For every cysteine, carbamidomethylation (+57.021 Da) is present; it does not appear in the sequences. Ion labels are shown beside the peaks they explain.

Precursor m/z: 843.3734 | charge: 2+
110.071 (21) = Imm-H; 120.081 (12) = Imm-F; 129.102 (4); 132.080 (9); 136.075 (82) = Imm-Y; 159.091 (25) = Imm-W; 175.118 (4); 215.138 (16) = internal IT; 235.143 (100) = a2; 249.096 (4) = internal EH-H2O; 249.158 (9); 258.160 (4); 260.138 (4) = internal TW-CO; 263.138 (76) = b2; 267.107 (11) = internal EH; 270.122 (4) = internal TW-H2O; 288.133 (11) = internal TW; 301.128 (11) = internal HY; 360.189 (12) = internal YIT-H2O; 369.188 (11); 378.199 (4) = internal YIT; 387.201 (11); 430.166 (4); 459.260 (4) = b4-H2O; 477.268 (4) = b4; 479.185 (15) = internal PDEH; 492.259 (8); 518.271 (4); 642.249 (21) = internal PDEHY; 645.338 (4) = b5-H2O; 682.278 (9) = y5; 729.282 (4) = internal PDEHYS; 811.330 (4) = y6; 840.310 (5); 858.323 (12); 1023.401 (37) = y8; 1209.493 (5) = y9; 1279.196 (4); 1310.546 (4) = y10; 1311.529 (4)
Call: VYITWPDEHYSEF (prob. 0.99)
PTMs: none; Calculated mass: 1684.7409 Da; Precursor mass error: -5.2 ppm; Share of listed intensity explained: 85%; Bonds covered: 6 of 12; Taxon: Homo sapiens

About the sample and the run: The biological source of the sample is Homo sapiens. Fragmentation by HCD.